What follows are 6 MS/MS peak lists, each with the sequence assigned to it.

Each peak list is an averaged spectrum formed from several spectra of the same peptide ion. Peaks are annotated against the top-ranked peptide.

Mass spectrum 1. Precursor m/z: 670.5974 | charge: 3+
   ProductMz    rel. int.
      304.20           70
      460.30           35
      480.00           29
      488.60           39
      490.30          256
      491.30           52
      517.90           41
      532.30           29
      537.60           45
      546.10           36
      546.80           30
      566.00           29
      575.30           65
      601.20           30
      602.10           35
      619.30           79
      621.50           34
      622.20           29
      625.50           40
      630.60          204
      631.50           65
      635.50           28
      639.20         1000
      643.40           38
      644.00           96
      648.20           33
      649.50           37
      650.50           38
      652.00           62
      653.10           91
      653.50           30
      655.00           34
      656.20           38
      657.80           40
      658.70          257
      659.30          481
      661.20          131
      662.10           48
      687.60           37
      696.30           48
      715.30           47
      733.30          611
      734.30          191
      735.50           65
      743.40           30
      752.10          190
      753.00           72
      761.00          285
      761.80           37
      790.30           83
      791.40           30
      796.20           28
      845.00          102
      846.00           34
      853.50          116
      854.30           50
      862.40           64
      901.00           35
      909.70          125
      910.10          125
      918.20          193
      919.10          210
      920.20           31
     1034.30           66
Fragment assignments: y2 (304.20); y3 (490.30); y4 (619.30); y6 (733.30); y7 (862.40); b4 (532.30); b5 (661.20); b6 (790.30); b8 (1034.30); b10^2 (639.20); b12^2 (696.30); b13^2 (761.00); y6-H2O (715.30); b11-H2O^2 (658.70); b14-H2O^2 (845.00); b13-H2O^2 or b13-NH3^2 (752.10); b15^2 or y15-H2O^2 (918.20); y3 isotope (491.30); b5 isotope (662.10); y6 isotope (734.30); b6 isotope (791.40)
Best hit: RMDEEEEDNEGGEWER (0.99)
Modifications: none; Formula: C79H116N24O36S; Calculated monoisotopic mass: 2008.7705 Da

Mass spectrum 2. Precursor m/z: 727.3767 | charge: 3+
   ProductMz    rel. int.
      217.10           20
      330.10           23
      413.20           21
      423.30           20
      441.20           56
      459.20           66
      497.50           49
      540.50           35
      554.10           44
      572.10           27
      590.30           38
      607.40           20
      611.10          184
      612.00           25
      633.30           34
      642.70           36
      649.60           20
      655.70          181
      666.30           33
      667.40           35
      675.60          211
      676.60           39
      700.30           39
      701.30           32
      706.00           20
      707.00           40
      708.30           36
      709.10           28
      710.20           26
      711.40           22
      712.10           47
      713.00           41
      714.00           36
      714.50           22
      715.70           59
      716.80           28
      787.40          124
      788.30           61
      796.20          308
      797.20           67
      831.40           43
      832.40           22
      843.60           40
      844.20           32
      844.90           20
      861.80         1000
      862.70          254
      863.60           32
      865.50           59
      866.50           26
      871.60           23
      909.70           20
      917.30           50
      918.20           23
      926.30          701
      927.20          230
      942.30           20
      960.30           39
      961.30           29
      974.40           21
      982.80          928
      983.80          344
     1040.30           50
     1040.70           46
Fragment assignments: y3 (423.30); y5 (607.40); y7 (865.50); y10^2 (611.10); y11^2 (675.60); y13^2 (796.20); y14^2 (861.80); y15^2 (926.30); y16^2 (982.80); y16^3 (655.70); b2 (217.10); b3 (330.10); b4 (459.20); b5 (590.30); b7 (831.40); b8 (960.30); b13^2 (787.40); b4-H2O (441.20); b6-H2O (700.30); b7 isotope (832.40); y7 isotope (866.50); b8 isotope (961.30)
Best hit: TDLEMQIENLKEELAYLK (0.99)
Modifications: none; Formula: C96H158N22O33S; Calculated monoisotopic mass: 2179.1082 Da

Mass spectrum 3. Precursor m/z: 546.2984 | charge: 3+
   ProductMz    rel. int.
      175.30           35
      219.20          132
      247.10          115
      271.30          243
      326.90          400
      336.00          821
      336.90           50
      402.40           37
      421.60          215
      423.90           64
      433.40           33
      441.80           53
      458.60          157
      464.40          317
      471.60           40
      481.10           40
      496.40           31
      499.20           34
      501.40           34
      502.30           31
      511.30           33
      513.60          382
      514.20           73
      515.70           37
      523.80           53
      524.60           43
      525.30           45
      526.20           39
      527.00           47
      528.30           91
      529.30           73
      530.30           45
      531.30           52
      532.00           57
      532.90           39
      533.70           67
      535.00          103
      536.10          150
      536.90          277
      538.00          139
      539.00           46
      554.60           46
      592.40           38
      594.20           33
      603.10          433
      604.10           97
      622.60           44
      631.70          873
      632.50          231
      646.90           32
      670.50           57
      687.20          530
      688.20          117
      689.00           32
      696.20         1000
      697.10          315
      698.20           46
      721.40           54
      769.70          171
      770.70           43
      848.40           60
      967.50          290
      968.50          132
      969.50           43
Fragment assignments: y1 (175.30); y4^2 (271.30); y5 (670.50); y5^2 (336.00); y7^2 (441.80); y9^2 (554.60); y10^2 (603.10); y11^2 (631.70); y11^3 (421.60); y12^2 (696.20); y12^3 (464.40); y13^2 (769.70); y13^3 (513.60); b2 (247.10); b9 (967.50); a2 (219.20); b9 isotope (968.50)
Best hit: VFEGPPKPDEPLRR (0.99)
Modifications: none; Formula: C74H117N21O21; Calculated monoisotopic mass: 1635.8733 Da

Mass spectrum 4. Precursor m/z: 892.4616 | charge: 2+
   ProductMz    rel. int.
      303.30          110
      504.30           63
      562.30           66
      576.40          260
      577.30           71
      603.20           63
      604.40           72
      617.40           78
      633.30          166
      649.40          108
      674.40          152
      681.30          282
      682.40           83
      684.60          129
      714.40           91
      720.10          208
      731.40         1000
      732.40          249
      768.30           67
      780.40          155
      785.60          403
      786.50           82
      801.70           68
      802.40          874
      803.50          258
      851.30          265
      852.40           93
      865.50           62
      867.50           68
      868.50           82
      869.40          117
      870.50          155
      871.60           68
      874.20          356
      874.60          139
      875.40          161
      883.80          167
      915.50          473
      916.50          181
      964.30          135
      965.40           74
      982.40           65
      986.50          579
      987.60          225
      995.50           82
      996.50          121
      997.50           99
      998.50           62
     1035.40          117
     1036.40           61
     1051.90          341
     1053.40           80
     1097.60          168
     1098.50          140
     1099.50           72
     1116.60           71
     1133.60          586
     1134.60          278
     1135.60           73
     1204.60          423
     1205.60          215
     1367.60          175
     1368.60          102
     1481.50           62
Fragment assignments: y2 (303.30); y5 (674.40); y6 (731.40); y7 (802.40); y8 (915.50); y9 (986.50); y10 (1133.60); y11 (1204.60); y12 (1367.60); y12^2 (684.60); y13^2 (720.10); y14^2 (785.60); b8 (869.40); b9 (982.40); b10 (1053.40); y6-NH3 (714.40); y10-NH3 (1116.60); b5-H2O (562.30); b6-H2O (633.30); b7-H2O (780.40); b8-H2O (851.30); y6 isotope (732.40); y7 isotope (803.50); b8-H2O isotope (852.40); y8 isotope (916.50); y9 isotope (987.60); y10 isotope (1134.60); y11 isotope (1205.60); y12 isotope (1368.60)
Best hit: TLMAYAFALAGNQEKR (0.99)
Modifications: none; Formula: C79H126N22O23S; Calculated monoisotopic mass: 1782.9087 Da

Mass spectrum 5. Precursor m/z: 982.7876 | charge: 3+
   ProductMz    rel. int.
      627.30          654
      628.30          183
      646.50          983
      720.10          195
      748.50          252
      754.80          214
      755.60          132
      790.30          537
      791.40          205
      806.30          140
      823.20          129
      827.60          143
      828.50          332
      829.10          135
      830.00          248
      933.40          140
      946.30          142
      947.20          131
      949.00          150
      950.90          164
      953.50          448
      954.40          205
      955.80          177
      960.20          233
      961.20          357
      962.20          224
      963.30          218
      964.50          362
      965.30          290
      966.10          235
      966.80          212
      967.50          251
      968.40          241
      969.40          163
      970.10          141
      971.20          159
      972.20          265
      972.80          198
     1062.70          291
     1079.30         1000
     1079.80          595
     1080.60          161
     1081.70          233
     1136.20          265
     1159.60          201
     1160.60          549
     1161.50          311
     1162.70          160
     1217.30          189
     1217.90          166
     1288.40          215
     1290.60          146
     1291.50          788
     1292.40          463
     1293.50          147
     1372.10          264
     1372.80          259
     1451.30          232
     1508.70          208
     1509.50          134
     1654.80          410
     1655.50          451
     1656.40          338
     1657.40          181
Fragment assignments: y5 (627.30); y6 (790.30); y7 (953.50); y10 (1291.50); y10^2 (646.50); y12^2 (748.50); y13^2 (830.00); y18^2 (1062.70); y19^2 (1136.20); y20^2 (1217.90); b7 (823.20); b12 (1288.40); b14 (1508.70); b14^2 (754.80); b15 (1655.50); b15^2 (828.50); b17^2 (933.40); b19^2 (1079.30); b20^2 (1160.60); b22^2 (1290.60); b23^2 (1372.10); b7-NH3 (806.30); y5 isotope (628.30); y6 isotope (791.40); y7 isotope (954.40); y10 isotope (1292.40); b14 isotope (1509.50); b15 isotope (1656.40)
Best hit: VGNIEYFGM(+15.99)GGFYGFPLQYYPYYGK (0.99)
Modifications: oxidation on M9; Formula: C145H188N28O37S; Calculated monoisotopic mass: 2945.3411 Da

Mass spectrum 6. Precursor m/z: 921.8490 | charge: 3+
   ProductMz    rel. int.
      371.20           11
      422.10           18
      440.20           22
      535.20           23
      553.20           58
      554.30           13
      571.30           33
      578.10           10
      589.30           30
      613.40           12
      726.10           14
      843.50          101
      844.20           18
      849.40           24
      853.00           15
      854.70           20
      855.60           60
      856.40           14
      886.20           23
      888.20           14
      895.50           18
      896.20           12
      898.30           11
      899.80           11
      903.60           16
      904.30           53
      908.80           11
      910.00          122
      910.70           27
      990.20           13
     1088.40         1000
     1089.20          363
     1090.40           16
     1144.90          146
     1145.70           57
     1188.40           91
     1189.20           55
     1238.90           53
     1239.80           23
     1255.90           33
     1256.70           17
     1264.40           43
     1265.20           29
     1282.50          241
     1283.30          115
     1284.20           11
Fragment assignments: y20^2 (1088.40); y21^2 (1144.90); y22^2 (1188.40); y23^2 (1238.90); y24^2 (1282.50); b6 (589.30); b6-H2O (571.30)
Best hit: SISTSLPVLDLIDAIAPNAVRPEMIK (0.90)
Modifications: none; Formula: C123H211N31O38S; Calculated monoisotopic mass: 2762.5252 Da

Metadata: Taxon: Rattus norvegicus. The data were collected using CID fragmentation. Fragment masses are of low resolution, good to about 0.5 m/z.